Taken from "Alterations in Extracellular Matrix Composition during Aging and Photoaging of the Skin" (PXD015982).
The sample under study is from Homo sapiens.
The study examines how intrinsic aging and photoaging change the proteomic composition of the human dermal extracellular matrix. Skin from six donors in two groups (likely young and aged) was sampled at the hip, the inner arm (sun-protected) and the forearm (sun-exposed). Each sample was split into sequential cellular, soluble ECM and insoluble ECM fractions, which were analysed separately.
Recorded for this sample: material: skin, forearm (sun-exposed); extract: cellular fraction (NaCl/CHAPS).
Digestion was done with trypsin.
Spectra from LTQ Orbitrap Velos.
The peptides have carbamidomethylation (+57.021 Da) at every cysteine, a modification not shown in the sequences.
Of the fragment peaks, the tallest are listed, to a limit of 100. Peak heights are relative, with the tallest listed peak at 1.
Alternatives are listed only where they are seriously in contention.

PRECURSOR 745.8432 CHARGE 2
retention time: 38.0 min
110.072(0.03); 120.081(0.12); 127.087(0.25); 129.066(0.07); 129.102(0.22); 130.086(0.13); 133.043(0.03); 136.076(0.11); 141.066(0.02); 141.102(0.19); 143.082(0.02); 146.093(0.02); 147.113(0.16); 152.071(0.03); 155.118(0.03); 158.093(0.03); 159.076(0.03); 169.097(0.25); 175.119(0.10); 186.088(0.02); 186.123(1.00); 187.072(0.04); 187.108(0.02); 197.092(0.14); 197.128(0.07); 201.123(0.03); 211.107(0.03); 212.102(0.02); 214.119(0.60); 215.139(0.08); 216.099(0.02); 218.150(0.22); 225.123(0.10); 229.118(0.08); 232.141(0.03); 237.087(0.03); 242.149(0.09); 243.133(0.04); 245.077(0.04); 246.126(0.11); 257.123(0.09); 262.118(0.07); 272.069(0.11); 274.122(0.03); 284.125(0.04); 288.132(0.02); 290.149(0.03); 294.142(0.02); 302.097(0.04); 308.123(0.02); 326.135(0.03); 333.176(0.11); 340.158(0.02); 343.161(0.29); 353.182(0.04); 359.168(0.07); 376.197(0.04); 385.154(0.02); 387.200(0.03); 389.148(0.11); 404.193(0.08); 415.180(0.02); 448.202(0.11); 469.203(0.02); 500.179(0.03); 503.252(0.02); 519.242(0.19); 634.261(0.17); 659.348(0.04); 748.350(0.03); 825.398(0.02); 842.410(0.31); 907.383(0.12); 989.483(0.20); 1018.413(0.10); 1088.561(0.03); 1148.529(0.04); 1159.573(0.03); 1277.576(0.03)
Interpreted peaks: 129.10 = y_1-H2O | 130.09 = y_1-NH3 | 133.04 = imm. C(cam) | 147.11 = y_1 | 159.08 = internal-DA-CO | 186.12 = a_2 | 187.07 = internal-DA | 197.09 = b_2-NH3 | 201.12 = y_2-NH3 | 211.11 = internal-VE-H2O | 214.12 = b_2 | 215.14 = internal-EL-CO | 218.15 = y_2 | 225.12 = internal-EL-H2O | 229.12 = internal-VE | 242.15 = internal-LQ | 243.13 = internal-EL | 246.13 = internal-CL-CO | 274.12 = internal-CL | 302.10 = internal-DAD | 326.14 = b_3-NH3 | 333.18 = y_3 | 343.16 = b_3 | 389.15 = internal-CLD | 415.18 = internal-LDAD | 448.20 = y_4 | 519.24 = y_5 | 634.26 = y_6 | 907.38 = y_8 | 1018.41 = y_9-NH3 | 1148.53 = y_10 | 1277.58 = y_11
Top candidate: NVELQCLDADDAK (0.99)
Molecular formula: C60H99N17O25S
Calculated mass: 1489.6719 Da
Precursor mass error: -0.0 ppm
Matched intensity: 60%
Species: Homo sapiens
Observed mass: 1489.672 Da
Stretches of unproven order: N1-V2, L4-Q5, C6-L7